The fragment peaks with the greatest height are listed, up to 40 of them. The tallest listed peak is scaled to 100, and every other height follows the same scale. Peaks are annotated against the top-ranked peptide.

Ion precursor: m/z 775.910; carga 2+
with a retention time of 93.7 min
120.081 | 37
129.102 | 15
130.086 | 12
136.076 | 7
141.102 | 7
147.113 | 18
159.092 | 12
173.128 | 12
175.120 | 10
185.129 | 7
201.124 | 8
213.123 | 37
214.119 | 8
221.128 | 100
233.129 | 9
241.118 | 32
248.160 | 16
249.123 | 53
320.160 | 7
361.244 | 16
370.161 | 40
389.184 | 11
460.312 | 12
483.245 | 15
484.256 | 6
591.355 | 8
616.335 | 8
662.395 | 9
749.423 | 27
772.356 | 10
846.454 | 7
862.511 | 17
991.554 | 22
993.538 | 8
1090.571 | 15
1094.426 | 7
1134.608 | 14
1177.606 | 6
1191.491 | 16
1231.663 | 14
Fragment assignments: a2 = 221.128; b2 = 249.123; int(PE[Methyl]E) = 370.161; int(PE[Methyl]-CO) = 213.123; imm F = 120.081; int(PE[Methyl]) = 241.118; y7 = 749.423; y9 = 991.554; y1 = 147.113; y8 = 862.511; y2 = 248.160; y3 = 361.244; y1-H2O = 129.102; int(PE[Methyl]EI) = 483.245; y11 = 1231.663; y10 = 1134.608; y1-NH3 = 130.086; y4 = 460.312; int(IS-CO) = 173.128; int(SAMV) = 389.184; y6 = 662.395; y5 = 591.355; y11^2+ = 616.335; int(IS) = 201.124; b3 = 320.160
Sequence: TFAPE[Methyl]EISAMVLTK
Certainty: high, 90%
Competing matches: none in contention
Calculated monoisotopic mass: 1549.8062 Da
Cleavages seen: 12 of 13
Source protein: Endoplasmic reticulum chaperone BiP (Hspa5, P20029)
Measured neutral mass: 1549.805 Da

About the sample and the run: Sample organism: Mus musculus. The sample: material: prostate; treatment: untreated; time: 8 weeks. Digestion was done with trypsin. Peptides were fragmented with HCD and the spectra were recorded on Q Exactive.